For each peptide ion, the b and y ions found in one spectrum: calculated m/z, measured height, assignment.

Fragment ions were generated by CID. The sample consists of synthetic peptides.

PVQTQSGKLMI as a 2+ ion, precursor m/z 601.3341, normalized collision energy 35
197.128 6 b2+
263.142 15 y2+
281.175 1 y5++
324.691 1 y6++
325.187 19 b3+
376.226 4 y3+
388.720 1 y7++
413.725 4 b8++
426.235 7 b4+
439.244 1 y8++
470.267 48 b9++
503.273 9 y9++
504.321 7 y4+
535.787 100 b10++
552.808 2 y10++
554.293 26 b5+
561.343 13 y5+
641.325 11 b6+
648.375 23 y6+
698.347 4 b7+
776.433 6 y7+
826.442 24 b8+
877.481 26 y8+
939.526 45 b9+
1005.540 22 y9+
1070.566 11 b10+
1104.608 2 y10+

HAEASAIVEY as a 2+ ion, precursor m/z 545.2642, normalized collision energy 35
182.081 13 y1+
209.103 1 b2+
284.130 1 b6++
311.124 20 y2+
338.146 1 b3+
340.672 4 b7++
390.206 48 b8++
409.183 1 b4+
410.192 20 y3+
454.727 100 b9++
496.215 1 b5+
523.276 4 y4+
567.252 5 b6+
594.313 1 y5+
680.336 44 b7+
681.345 13 y6+
752.383 1 y7+
779.405 60 b8+
881.425 1 y8+
908.447 41 b9+

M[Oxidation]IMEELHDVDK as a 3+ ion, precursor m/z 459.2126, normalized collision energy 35
131.574 1 y2++
147.113 26 y1+
181.108 2 y3++
238.621 1 y4++
261.127 38 b2+
262.140 8 y2+
307.151 11 y5++
361.208 11 y3+
363.693 61 y6++
392.167 14 b3+
450.701 100 b7++
476.235 20 y4+
492.735 44 y8++
508.215 8 b8++
521.210 4 b4+
557.749 5 b9++
613.294 11 y5+
614.798 28 y10++
615.263 86 b10++
650.252 23 b5+
726.378 6 y6+
763.336 2 b6+
855.421 5 y7+
900.395 1 b7+
984.463 2 y8+
1115.504 1 y9+

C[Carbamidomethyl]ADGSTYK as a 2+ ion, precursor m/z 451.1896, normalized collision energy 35
147.113 5 y1+
232.075 26 b2+
278.142 4 y5++
310.176 6 y2+
335.656 7 y6++
347.102 17 b3+
371.174 6 y7++
404.123 4 b4+
411.224 11 y3+
491.155 2 b5+
498.256 8 y4+
555.277 30 y5+
592.203 2 b6+
670.304 100 y6+
741.341 7 y7+
755.266 5 b7+

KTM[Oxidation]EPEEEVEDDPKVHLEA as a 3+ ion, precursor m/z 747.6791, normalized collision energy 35
219.098 1 y2+
230.150 1 b2+
235.124 2 y4++
302.144 3 b5++
332.182 5 y3+
377.185 2 b3+
397.232 59 y7++
431.187 2 b7++
454.745 12 y8++
469.241 10 y4+
495.708 9 b8++
506.228 27 b4+
512.259 3 y9++
545.242 12 b9++
568.309 7 y5+
576.780 13 y10++
603.281 9 b5+
609.763 10 b10++
626.314 17 y11++
667.277 29 b11++
690.836 12 y12++
696.404 29 y6+
732.323 18 b6+
755.357 4 y13++
773.317 3 b13++
793.457 34 y7+
819.878 10 y14++
861.366 13 b7+
868.405 29 y15++
886.898 47 b15++
908.484 11 y8+
932.926 6 y16++
955.428 100 b16++
990.408 34 b8+
1006.444 17 y17++
1011.970 84 b17++
1023.511 16 y9+
1056.968 29 y18++
1089.477 20 b9+
1152.553 12 y10+
1218.519 10 b10+
1251.622 3 y11+
1333.546 10 b11+
1448.573 28 b12+
1545.626 1 b13+
1864.845 1 y16+

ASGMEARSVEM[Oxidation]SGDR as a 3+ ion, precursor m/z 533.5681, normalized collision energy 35
159.076 2 b2+
174.087 1 y3++
175.119 1 y1+
216.098 2 b3+
290.146 1 y2+
291.121 1 y5++
347.138 8 b4+
347.167 8 y3+
352.163 1 b7++
355.642 3 y6++
395.679 1 b8++
405.177 2 y7++
434.199 7 y4+
445.213 7 b9++
448.693 2 y8++
476.181 4 b5+
509.735 14 b10++
526.743 4 y9++
547.218 1 b6+
562.262 27 y10++
581.235 7 y5+
583.252 5 b11++
626.768 54 b12++
626.783 54 y11++
655.279 1 b13++
692.303 15 y12++
703.319 2 b7+
710.277 15 y6+
712.793 6 b14++
720.814 100 y13++
764.330 14 y14++
790.351 1 b8+
809.346 1 y7+
889.420 3 b9+
896.378 1 y8+
1018.462 1 b10+
1165.498 1 b11+
1309.551 1 b13+

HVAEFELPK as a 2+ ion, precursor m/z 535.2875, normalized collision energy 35
219.111 1 b4++
237.135 41 b2+
244.166 20 y2+
308.172 2 b3+
317.184 1 y5++
357.166 9 b6++
357.250 9 y3+
381.705 1 y6++
413.708 1 b7++
417.224 1 y7++
437.214 4 b4+
462.235 1 b8++
466.758 1 y8++
486.292 2 y4+
584.283 2 b5+
633.361 8 y5+
713.325 13 b6+
762.403 7 y6+
826.409 28 b7+
833.440 100 y7+
923.462 1 b8+
932.509 17 y8+

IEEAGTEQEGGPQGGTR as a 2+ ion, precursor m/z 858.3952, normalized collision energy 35
243.134 2 b2+
276.167 3 y2+
333.188 7 y3+
365.186 1 y8++
372.177 7 b3+
390.210 28 y4+
443.214 8 b4+
500.235 3 b5+
518.268 3 y5+
558.257 4 y11++
601.283 6 b6+
608.781 1 y12++
615.321 44 y6+
637.292 6 y13++
672.342 61 y7+
672.811 61 y14++
729.364 100 y8+
730.325 38 b7+
737.332 45 y15++
801.853 9 y16++
858.384 1 b8+
858.406 1 y9+
986.465 49 y10+
987.427 49 b9+
1044.448 15 b10+
1101.469 17 b11+
1115.508 36 y11+
1198.522 3 b12+
1216.555 18 y12+
1273.577 43 y13+
1326.581 25 b13+
1344.614 19 y14+
1383.602 10 b14+
1440.624 3 b15+
1473.656 6 y15+
1541.671 8 b16+